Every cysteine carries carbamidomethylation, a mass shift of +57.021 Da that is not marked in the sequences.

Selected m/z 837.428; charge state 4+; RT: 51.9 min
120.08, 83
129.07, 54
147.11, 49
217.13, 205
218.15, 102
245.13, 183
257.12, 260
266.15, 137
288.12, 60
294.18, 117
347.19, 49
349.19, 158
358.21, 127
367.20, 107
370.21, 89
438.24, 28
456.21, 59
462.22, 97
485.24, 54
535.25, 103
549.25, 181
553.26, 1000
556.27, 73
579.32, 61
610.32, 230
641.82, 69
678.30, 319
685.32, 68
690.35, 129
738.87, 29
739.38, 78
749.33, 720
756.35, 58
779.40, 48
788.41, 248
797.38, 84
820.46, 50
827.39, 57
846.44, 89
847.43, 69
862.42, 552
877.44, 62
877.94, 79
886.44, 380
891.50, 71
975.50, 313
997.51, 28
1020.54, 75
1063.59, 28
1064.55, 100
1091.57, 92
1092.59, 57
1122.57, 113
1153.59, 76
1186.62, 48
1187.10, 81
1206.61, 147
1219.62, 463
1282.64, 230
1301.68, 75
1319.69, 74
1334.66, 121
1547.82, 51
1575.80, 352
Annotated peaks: y1 +K (147.11); y2 +A (218.15); y3 +E (347.19); y4 +D (462.22); y5 +S (549.25); y6 +E (678.30); y7 +A (749.33); y8 +L (862.42); y9 +L (975.50); y10 +F (1122.57); y11 +P (1219.62); y11++ (610.32); y12 +D (1334.66); y17++ (886.44); b2 +AG (129.07); b3 +Q (257.12); b4 +L (370.21); b5 +D (485.24); b6 +A (556.27); b7 +E (685.32); b8 +A (756.35); b9 +A (827.39); b11 +GL (997.51); b12 +R (1153.59); b13 +E (1282.64); b13++ (641.82); b14++ +P (690.35); b15++ +P (738.87); b16 +V (1575.80); b16++ (788.41); b22++ (1064.55); y17-H2O++ (877.44); y17-NH3++ (877.94); b16-H2O++ (779.40); a16 (1547.82); internal PF-CO (217.13); internal PF (245.13); internal PPA (266.15); internal TAD (288.12); internal PPV (294.18); internal PFL (358.21); internal PPAT (367.20); internal PPATA (438.24); internal PATAD (456.21); internal PPATAD (553.26); Imm-F (120.08)
Possible sequences:
- AGQLDAEAAGLREPPVPPATADPFLLAESDEAK (99%)
Chemical formula: C147H232N38O51 | Theoretical neutral mass: 3345.6729 Da | Matched intensity: 85% | Cleavages seen: 26 of 32 | Protein match: Leucine zipper putative tumor suppressor 2 (LZTS2, Q9BRK4) | Residues: 527-559 | Measured neutral mass: 3345.683 Da

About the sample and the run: Organism(s): Homo sapiens. The protein sample was treated with trypsin for digestion. Fragment ions were generated by HCD.